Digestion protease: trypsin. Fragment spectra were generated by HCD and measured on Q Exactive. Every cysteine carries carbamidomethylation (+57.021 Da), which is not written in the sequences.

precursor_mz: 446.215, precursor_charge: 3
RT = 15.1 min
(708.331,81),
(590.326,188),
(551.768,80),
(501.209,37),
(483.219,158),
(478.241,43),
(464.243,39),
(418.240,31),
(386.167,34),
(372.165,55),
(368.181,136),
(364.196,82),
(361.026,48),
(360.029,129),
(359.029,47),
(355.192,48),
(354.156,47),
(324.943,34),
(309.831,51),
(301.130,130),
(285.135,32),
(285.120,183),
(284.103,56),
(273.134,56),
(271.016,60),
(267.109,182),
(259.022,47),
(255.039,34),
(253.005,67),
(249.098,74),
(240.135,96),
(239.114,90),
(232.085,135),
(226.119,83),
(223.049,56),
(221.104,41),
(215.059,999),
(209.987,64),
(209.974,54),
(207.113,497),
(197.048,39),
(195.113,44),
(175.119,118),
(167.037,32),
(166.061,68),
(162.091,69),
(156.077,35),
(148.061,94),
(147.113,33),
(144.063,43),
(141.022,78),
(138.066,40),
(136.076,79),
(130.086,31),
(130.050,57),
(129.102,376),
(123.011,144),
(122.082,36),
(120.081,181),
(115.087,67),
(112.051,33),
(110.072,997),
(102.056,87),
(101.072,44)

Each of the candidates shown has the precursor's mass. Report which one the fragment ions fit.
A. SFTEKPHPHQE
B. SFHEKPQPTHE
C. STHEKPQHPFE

Option B: SFHEKPQPTHE. Count of matched b and y ions: 2 for A, 8 for B and 1 for C.

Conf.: 99%
Peak labels: 101.07 = Imm-Q; 102.06 = Imm-E; 110.07 = Imm-H; 120.08 = Imm-F; 130.05 = y1-H2O; 148.06 = y1; 207.11 = a2; 267.11 = y2-H2O; 285.12 = y2; 354.16 = b3-H2O; 368.18 = y9+++; 372.17 = b3; 386.17 = y3; 483.22 = y4; 501.21 = b4; 551.77 = y9++; 708.33 = y6